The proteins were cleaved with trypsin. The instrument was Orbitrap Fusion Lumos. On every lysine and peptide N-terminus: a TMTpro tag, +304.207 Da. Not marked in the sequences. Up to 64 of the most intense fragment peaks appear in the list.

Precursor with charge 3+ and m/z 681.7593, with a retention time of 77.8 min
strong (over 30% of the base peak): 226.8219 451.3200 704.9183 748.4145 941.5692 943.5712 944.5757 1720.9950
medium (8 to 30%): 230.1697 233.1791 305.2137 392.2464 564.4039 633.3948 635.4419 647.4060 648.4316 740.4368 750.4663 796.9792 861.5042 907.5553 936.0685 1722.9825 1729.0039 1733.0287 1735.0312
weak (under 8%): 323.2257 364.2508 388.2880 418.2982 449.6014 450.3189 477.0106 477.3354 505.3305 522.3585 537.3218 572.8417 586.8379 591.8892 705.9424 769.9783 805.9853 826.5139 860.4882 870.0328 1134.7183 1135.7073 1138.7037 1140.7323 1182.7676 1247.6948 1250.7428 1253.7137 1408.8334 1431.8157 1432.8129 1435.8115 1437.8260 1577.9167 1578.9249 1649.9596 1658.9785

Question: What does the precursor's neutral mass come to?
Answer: 2042.256 Da, calculated as (m/z − 1.00728) × 3.

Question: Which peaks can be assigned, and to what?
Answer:
451.3200: y1 +K
564.4039: y2 +L
635.4419: y3 +A
750.4663: y4 +D
1182.7676: y5 +K
591.8892: y5^2
648.4316: y6^2 +L
705.9424: y7^2 +D
769.9783: y8^2 +Q
826.5139: y9^2 +L
392.2464: b1 +S
505.3305: b2 +L
633.3948: b3 +Q
748.4145: b4 +D
861.5042: b5 +L
647.4060: b6^2 +K
1408.8334: b7 +D
704.9183: b7^2
740.4368: b8^2 +A
796.9792: b9^2 +L
364.2508: a1
477.3354: a2
305.2137: tag ion

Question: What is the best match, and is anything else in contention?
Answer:
1) SLQDLKDALK (confidence 99%)

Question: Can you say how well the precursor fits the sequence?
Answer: Compared with the calculated m/z (681.7592), the error amounts to +0.2 ppm.

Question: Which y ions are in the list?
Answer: y1, y2, y3, y4, y5, y6, y7, y8 and y9.

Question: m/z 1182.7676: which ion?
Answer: At m/z 1182.7676 the ion is y5, which denotes the last 5 residues (KDALK), charge 1+.

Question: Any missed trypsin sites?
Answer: 1 missed, following K6.